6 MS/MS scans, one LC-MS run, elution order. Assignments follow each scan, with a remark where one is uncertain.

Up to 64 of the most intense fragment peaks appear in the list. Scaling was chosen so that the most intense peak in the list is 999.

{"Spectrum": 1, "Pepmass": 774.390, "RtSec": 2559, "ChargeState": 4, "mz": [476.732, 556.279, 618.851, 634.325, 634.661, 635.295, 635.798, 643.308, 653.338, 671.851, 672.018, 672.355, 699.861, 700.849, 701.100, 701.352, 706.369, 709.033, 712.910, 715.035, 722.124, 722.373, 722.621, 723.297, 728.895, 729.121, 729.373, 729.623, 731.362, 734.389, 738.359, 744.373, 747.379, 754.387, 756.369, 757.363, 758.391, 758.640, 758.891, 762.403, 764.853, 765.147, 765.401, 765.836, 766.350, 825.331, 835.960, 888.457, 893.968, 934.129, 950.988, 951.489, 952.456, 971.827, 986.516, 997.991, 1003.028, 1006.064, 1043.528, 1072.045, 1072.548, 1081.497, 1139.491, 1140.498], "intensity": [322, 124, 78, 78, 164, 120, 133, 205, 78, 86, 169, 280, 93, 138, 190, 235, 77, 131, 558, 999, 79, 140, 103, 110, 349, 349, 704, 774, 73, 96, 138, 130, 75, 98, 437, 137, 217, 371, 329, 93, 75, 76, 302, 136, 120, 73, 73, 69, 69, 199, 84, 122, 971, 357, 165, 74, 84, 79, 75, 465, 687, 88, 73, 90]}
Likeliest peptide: TEEERKAQKEISLKDDLEPAM(+15.99)RGEIY (very likely, 90%)
Annotation: {"y(8)+": 952.456, "y(8)++": 476.732, "y(9)+": 1081.497, "y(17)++": 997.991, "b(11)++": 671.851, "b(14)++": 835.960, "b(16)++": 950.988, "b(16)+++": 634.325, "b(17)+++": 672.018, "b(18)++": 1072.045, "b(18)+++": 715.035, "b(19)+++": 747.379, "b(24)+++": 934.129, "b(25)+++": 971.827, "y(6)-H2O+": 766.350, "y(8)-CH4SO+": 888.457, "b(12)-H2O++": 706.369, "precursor-CH4SO++++": 758.391, "b(16)+++ 13C": 634.661, "b(17)+++ 13C": 672.355, "precursor-CH4SO++++ 13C": 758.640, "precursor-CH4SO++++ 13C2": 758.891, "b(16)++ 13C": 951.489, "b(18)++ 13C": 1072.548}

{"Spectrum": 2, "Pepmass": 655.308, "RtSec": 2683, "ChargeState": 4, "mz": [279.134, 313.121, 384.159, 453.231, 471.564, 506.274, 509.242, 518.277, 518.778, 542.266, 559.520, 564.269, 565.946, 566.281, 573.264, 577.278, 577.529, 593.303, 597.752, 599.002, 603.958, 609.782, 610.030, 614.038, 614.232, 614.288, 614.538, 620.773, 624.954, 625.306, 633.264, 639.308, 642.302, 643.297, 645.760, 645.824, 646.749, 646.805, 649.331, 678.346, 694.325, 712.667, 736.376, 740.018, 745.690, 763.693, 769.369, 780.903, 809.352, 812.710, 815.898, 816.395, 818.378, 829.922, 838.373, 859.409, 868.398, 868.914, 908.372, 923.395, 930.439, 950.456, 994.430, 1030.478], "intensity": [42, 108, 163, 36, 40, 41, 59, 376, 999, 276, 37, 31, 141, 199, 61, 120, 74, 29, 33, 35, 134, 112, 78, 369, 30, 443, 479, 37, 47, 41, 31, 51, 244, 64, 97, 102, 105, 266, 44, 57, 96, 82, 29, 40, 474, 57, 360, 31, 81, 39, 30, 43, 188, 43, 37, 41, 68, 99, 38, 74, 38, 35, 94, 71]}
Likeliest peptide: RRTM(+15.99)EDAHVAEVNVANDPNVAM(+15.99)F (very likely, 90%)
Annotation: {"y(2)+": 313.121, "y(3)+": 384.159, "y(6)+": 694.325, "y(7)+": 809.352, "y(8)+": 923.395, "y(9)+": 994.430, "b(13)+++": 509.242, "b(14)+++": 542.266, "b(15)+++": 565.946, "b(16)+++": 603.958, "b(17)+++": 642.302, "b(19)+++": 712.667, "b(20)+++": 745.690, "b(21)+++": 769.369, "b(22)+++": 818.378, "precursor-CH4SO++++": 639.308, "b(15)+++ 13C": 566.281}

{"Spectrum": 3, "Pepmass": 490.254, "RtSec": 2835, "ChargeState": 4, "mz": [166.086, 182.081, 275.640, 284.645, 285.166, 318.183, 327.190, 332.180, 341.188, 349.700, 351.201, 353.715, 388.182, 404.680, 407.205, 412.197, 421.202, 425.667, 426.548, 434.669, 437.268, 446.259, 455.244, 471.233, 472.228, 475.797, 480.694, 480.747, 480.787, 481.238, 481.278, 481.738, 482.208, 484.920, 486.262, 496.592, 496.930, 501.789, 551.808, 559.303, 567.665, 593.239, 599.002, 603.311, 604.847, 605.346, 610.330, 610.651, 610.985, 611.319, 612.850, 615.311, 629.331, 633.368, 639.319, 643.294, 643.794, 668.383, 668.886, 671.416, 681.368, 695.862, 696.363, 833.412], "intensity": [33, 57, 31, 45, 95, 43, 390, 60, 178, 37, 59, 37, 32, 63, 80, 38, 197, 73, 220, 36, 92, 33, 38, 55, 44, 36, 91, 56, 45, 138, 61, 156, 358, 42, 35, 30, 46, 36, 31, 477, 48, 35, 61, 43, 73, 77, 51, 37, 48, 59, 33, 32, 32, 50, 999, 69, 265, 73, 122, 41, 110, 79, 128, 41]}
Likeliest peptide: GAREGPLC(+57.02)DEPIRNVKF (near certain, 99%)
Annotation: {"y(1)+": 166.086, "y(7)++": 437.268, "y(8)++": 501.789, "y(9)++": 559.303, "y(10)++": 639.319, "y(10)+++": 426.548, "y(11)++": 695.862, "y(12)+++": 496.592, "y(15)+++": 610.651, "b(3)+": 285.166, "b(5)+": 471.233, "b(6)++": 284.645, "b(7)+": 681.368, "b(7)++": 341.188, "b(8)++": 421.202, "b(6)-H2O++": 275.640, "b(7)-H2O++": 332.180, "b(8)-H2O++": 412.197, "y(12)+++ 13C": 496.930, "y(15)+++ 13C": 610.985, "y(15)+++ 13C2": 611.319, "y(11)++ 13C": 696.363}

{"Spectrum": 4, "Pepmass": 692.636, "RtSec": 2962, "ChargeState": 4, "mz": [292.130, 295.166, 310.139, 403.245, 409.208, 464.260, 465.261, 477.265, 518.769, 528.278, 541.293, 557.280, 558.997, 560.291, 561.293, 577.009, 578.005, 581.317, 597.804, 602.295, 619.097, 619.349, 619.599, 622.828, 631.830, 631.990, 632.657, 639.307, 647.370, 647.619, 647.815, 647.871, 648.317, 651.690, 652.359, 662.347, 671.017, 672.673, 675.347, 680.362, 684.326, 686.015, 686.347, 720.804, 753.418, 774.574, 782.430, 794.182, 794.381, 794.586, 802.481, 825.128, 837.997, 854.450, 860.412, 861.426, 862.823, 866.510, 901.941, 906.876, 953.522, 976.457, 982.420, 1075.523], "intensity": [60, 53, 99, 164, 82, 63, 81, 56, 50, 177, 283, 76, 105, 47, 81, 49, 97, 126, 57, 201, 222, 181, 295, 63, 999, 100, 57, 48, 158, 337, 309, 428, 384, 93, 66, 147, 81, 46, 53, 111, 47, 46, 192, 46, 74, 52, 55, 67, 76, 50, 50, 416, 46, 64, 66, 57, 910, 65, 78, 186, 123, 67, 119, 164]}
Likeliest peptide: KAKRHTPGFIVTPAVAGPNDTVSKLY (very likely, 90%)
Annotation: {"y(2)+": 295.166, "y(9)++": 518.769, "b(15)++": 802.481, "b(16)++": 837.997, "b(16)+++": 558.997, "b(17)++": 866.510, "b(17)+++": 578.005, "b(22)+++": 753.418, "b(23)+++": 782.430, "b(24)+++": 825.128, "b(25)+++": 862.823}

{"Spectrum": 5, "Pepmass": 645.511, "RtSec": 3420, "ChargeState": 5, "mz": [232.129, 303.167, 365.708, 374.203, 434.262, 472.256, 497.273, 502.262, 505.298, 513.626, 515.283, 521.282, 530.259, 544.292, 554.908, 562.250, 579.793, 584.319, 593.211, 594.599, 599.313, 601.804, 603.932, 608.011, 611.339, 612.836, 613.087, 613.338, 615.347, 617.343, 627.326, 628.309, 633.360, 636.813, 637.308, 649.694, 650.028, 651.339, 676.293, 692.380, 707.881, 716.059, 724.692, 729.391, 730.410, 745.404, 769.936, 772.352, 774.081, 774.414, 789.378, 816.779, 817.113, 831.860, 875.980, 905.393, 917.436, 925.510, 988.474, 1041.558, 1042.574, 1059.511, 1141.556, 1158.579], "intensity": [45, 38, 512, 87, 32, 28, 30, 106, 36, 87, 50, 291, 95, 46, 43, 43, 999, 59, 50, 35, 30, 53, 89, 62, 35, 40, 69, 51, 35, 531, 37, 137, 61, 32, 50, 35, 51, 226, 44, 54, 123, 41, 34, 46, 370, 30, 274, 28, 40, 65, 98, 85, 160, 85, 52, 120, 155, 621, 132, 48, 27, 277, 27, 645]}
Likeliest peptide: SAHARDEHTLDEANDFIVDPAARAANRNF (toss-up, 60%)
Annotation: {"y(10)++": 544.292, "y(11)++": 601.804, "y(12)++": 651.339, "y(13)++": 707.881, "y(13)+++": 472.256, "y(14)+++": 521.282, "b(15)++": 831.860, "b(15)+++": 554.908, "b(16)++": 905.393, "b(16)+++": 603.932}
Apparently also in the isolation window: IDIRAIREKEASGVPDVPGAASSKL (4+, m/z 645.61): y(4)+ 434.262, y(5)+ 505.298, y(7)+ 633.360, y(8)+ 730.410, y(11)+ 1041.558

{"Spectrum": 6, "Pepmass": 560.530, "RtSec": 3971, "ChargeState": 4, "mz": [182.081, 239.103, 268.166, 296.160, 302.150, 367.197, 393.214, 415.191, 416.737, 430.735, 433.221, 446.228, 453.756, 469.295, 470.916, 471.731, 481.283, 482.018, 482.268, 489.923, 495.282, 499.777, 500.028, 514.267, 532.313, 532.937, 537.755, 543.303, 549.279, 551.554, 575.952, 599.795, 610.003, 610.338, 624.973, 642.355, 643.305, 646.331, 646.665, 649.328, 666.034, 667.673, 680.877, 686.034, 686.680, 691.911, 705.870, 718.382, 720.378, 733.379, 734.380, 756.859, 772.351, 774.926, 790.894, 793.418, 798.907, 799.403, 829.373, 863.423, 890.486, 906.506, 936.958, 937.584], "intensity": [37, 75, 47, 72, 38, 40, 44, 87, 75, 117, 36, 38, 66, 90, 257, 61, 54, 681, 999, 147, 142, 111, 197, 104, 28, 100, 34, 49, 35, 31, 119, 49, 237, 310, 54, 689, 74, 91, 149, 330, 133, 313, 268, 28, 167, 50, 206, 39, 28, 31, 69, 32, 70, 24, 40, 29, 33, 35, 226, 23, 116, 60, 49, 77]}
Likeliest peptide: DRRVAAEVDGEVLGEEFKGY (very likely, 90%)
Annotation: {"y(1)+": 182.081, "y(2)+": 239.103, "y(3)+": 367.197, "y(4)+": 514.267, "y(5)+": 643.305, "y(6)+": 772.351, "y(7)+": 829.373, "y(7)++": 415.191, "y(8)++": 471.731, "b(11)++": 599.795, "b(12)++": 649.328, "b(12)+++": 433.221, "b(13)++": 705.870, "b(13)+++": 470.916, "b(14)++": 734.380, "b(14)+++": 489.923, "b(15)++": 798.907, "b(15)+++": 532.937, "b(16)++": 863.423, "b(16)+++": 575.952, "b(17)++": 936.958, "b(17)+++": 624.973, "b(18)+++": 667.673, "b(19)+++": 686.680, "b(15)++ 13C": 799.403}

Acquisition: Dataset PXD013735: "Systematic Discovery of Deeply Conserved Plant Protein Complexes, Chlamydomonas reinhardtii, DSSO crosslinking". The sample comes from Chlamydomonas reinhardtii. Co-fractionation and crosslinking mass spectrometry to discover conserved protein complexes in Chlamydomonas reinhardtii. A native cell extract was separated by size exclusion chromatography. Each fraction was crosslinked with DSSO and digested with trypsin or chymotrypsin, and each digest was run twice. Experimental condition: run type: fraction series; strain: UTEX 90; material: whole-cell native extract; treatment: DSSO crosslinking (0.5 mM, 1 hour); extract: size exclusion chromatography fraction of native extract; fraction: SEC fraction 14. The proteins were cleaved with chymotrypsin. The fragmentation method was CID, and the measurements were made on Orbitrap Fusion Lumos.